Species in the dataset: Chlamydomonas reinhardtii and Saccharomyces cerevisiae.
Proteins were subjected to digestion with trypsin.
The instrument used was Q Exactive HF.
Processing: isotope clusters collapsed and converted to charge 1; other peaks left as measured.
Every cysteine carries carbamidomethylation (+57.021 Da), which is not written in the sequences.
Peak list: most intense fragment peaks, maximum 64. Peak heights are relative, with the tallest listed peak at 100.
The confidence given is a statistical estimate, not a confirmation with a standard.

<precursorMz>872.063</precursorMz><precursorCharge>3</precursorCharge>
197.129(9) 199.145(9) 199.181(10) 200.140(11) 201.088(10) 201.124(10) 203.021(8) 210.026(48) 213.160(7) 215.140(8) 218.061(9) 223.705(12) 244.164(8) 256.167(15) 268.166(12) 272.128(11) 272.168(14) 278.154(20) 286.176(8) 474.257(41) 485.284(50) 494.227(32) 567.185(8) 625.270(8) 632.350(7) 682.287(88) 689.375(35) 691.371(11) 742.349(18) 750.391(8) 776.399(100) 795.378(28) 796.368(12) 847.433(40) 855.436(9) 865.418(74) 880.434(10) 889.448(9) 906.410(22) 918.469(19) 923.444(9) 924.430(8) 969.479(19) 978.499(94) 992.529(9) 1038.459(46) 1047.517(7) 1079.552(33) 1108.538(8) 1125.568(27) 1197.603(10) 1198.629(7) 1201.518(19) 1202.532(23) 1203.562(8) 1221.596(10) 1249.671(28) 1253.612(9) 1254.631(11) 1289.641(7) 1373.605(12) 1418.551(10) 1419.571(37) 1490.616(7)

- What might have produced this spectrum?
  1. VAANGHTVDIFAGCYDQIGMSEMK - almost certain

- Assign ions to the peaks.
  {"y2": 278.154, "y4": 494.227, "int(CYDQ)": 567.185, "y5": 625.270, "y6": 682.287, "b8": 750.391, "y7": 795.378, "b9": 865.418, "y8-NH3": 906.410, "y8": 923.444, "b10": 978.499, "y9": 1038.459, "b11-NH3": 1108.538, "b11": 1125.568, "y10": 1201.518, "b13": 1253.612, "y12": 1418.551}

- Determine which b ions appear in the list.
  b8, b9, b10, b11 and b13.

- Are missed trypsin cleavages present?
  It has none.